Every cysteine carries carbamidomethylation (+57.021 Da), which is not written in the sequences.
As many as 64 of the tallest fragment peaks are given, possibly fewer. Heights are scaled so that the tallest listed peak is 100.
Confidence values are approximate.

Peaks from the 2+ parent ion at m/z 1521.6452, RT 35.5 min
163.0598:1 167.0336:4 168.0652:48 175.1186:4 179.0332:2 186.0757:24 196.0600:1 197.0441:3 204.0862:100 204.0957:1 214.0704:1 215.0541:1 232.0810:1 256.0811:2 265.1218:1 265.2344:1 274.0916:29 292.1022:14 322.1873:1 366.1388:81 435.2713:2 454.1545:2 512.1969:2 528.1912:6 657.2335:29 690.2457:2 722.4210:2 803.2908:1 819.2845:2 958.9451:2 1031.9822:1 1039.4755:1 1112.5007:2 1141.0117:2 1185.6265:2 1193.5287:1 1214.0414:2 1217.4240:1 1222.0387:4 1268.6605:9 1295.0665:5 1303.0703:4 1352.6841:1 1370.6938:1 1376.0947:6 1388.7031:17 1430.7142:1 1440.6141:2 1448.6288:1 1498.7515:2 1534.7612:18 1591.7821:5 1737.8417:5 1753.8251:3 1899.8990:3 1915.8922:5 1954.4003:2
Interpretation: SYN[Glycan:HexNAc3Hex5Fuc1NeuAc1]VTSVLFR, fairly high
Modifications: an N-glycan of composition HexNAc3Hex5Fuc1NeuAc1 on N3
Molecular formula: C125H200N18O68
Monoisotopic mass: 3041.2745 Da
Matched intensity: 83%
Neutral mass: 3041.276 Da
Ions assigned:
163.0598 1 ?
167.0336 4 ?
168.0652 48 HexNAc-2H2O
175.1186 4 y1+
179.0332 2 ?
186.0757 24 HexNAc-H2O
196.0600 1 ?
197.0441 3 ?
204.0862 100 HexNAc
204.0957 1 ?
214.0704 1 ?
215.0541 1 ?
232.0810 1 ?
256.0811 2 ?
265.1218 1 ?
265.2344 1 ?
274.0916 29 NeuAc-H2O
292.1022 14 NeuAc
322.1873 1 y2+
366.1388 81 HexHexNAc
435.2713 2 y3+
454.1545 2 ?
512.1969 2 HexHexNAcFuc
528.1912 6 Hex2HexNAc
657.2335 29 HexHexNAcNeuAc
690.2457 2 ?
722.4210 2 y6+
803.2908 1 ?
819.2845 2 ?
958.9451 2 ?
1031.9822 1 ?
1039.4755 1 Y5++
1112.5007 2 ?
1141.0117 2 ?
1185.6265 2 Y0+
1193.5287 1 ?
1214.0414 2 ?
1217.4240 1 ?
1222.0387 4 ?
1268.6605 9 ?
1295.0665 5 ?
1303.0703 4 ?
1352.6841 1 ?
1370.6938 1 ?
1376.0947 6 ?
1388.7031 17 Y1+
1430.7142 1 ?
1440.6141 2 ?
1448.6288 1 ?
1498.7515 2 ?
1534.7612 18 Y1+Fuc+
1591.7821 5 Y2+
1737.8417 5 Y2+Fuc+
1753.8251 3 Y3+
1899.8990 3 ?
1915.8922 5 Y4+
1954.4003 2 ?

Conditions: Proteins were digested with trypsin. The fragmentation method was HCD.